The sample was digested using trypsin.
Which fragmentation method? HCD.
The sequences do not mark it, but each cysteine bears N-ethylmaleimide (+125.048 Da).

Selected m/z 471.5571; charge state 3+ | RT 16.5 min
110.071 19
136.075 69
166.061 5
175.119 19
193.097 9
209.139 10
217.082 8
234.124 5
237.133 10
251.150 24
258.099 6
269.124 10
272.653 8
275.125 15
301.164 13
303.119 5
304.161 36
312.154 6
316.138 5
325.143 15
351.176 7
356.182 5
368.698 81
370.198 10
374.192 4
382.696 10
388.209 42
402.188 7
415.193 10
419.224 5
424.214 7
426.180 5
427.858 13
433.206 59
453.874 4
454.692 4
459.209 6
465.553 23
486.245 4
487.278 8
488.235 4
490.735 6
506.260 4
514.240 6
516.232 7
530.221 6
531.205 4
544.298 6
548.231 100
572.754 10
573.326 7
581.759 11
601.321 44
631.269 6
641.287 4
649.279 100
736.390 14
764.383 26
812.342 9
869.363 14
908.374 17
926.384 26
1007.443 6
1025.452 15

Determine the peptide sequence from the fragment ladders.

Neutral precursor mass: 1411.649 Da, from m/z 471.5571 at charge 3+.

From the C-terminus, the y series, with water plus one proton (19.018) as its origin:
y1 175.119: +156.101 = R
y2 304.161: +129.042 = E
y3 433.206: +129.045 = E
y4 548.231: +115.025 = D
y5 649.279: +101.048 = T
y6 812.342: +163.063 = Y
y7 869.363: +57.021 = G
y8 926.384: +57.021 = G
y9 1025.452: +99.068 = V
Remainder from the last y ion to MH+: 387.20 = unidentified residues

b series | from N-terminus | start H+ (1.007):
b2 251.150: +250.143 = possibly H + L/I
b3 388.209: +137.059 = H
b4 487.278: +99.069 = V
b5 544.298: +57.020 = G
b6 601.321: +57.023 = G
b7 764.383: +163.062 = Y

These singly charged ions give only part of the sequence: [gap 250.143]HVGGYTDEER.

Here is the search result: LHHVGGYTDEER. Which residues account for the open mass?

- LH: calculated 250.143, observed 250.143
Peptide mass: 1411.648 Da (calculated).

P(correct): 0.99
Assigned peaks: y1 175.119 | y2 304.161 | y3 433.206 | y4 548.231 | y5 649.279 | y5^2 325.143 | y6 812.342 | y7 869.363 | y8 926.384 | y9 1025.452 | y10^2 581.759 | b2 251.150 | b3 388.209 | b4 487.278 | b5 544.298 | b5^2 272.653 | b6 601.321 | b6^2 301.164 | b7 764.383 | b7^2 382.696 | b9^2 490.735 | y3-H2O 415.193 | y4-H2O 530.221 | y4-NH3 531.205 | y5-H2O 631.269 | y5-H2O^2 316.138 | y7-H2O^2 426.180 | y8-H2O 908.374 | y8-H2O^2 454.692 | y9-H2O 1007.443 | y10-H2O^2 572.754 | y11-H2O^2 641.287 | b3-H2O 370.198 | b8-H2O^2 424.214 | a6 573.326 | a7 736.390 | precursor-H2O^3 465.553 | int HV-CO 209.139 | int TD 217.082 | int HV 237.133 | int HH 275.125 | int HVGG 351.176 | int HHV 374.192 | imm(H) 110.071 | imm(Y) 136.075